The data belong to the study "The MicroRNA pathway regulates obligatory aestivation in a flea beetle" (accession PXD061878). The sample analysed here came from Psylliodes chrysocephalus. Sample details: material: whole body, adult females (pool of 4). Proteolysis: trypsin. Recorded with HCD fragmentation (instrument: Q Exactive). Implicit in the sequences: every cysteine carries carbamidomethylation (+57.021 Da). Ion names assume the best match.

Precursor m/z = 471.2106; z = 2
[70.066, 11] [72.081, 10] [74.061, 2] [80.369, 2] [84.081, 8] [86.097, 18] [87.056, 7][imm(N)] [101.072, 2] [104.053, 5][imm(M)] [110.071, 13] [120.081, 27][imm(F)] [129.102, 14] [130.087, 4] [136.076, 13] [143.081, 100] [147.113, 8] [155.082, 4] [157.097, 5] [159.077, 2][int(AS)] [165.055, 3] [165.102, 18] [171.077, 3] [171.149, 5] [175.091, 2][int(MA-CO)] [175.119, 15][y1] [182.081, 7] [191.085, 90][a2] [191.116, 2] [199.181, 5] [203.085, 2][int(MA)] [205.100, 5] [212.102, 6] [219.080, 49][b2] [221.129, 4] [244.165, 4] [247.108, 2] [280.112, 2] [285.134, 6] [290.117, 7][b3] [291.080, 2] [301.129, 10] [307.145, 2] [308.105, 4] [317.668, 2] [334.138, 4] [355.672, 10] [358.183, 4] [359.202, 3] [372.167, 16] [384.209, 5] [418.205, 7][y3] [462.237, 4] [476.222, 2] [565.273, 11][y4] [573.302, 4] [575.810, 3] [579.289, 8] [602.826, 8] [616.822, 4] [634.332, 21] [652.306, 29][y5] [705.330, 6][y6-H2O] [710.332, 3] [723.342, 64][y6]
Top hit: SMASFNER
Certainty: very strong
Modified residues: none | Formula: C38H60N12O14S | Precursor error: -0.7 ppm | Matched intensity: 44% | Backbone bonds with an ion: 5 of 7 | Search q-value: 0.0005 | Organism: Psylliodes chrysocephalus | Precursor neutral mass: 940.407 Da